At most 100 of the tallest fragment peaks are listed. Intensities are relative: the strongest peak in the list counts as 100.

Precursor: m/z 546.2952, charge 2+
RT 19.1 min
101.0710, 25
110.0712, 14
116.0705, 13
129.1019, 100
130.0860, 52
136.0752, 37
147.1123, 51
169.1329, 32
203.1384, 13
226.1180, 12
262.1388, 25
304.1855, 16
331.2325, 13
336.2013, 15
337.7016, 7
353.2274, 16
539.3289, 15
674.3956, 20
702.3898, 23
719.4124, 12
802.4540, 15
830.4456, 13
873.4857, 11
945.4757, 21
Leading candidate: PVRVSYQDK
Reliability: very high
PTMs: none
Formula: C48H78N14O15
Bonds covered: 5 of 8
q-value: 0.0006
Protein: SMB domain-containing protein (F6VTD3)
Protein's organism: Equus caballus
Measured neutral mass: 1090.576 Da
Residues the ladder does not order: P1-R3, V4-S5
Peaks accounted for: 147.11 [y1 +K], 262.14 [y2 +D], 353.23 [b3 +PVR], 539.33 [b5 +VS], 702.39 [b6 +Y], 830.45 [b7 +Q], 945.48 [b8 +D], 129.10 [y1-H2O], 130.09 [y1-NH3], 336.20 [b3-NH3], 169.13 [a2], 674.40 [a6], 802.45 [a7], 101.07 [immonium Q], 136.08 [immonium Y]

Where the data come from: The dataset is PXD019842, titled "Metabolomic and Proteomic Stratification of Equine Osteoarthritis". Taxonomy: Equus caballus. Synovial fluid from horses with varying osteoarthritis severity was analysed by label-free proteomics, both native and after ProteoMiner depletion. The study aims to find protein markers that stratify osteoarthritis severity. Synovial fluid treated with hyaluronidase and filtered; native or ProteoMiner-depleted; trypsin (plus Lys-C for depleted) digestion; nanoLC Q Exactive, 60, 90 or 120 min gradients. Conditions of this sample: material: synovial fluid; extract: ProteoMiner depleted. Protein digestion was performed with trypsin. MS used: Q Exactive.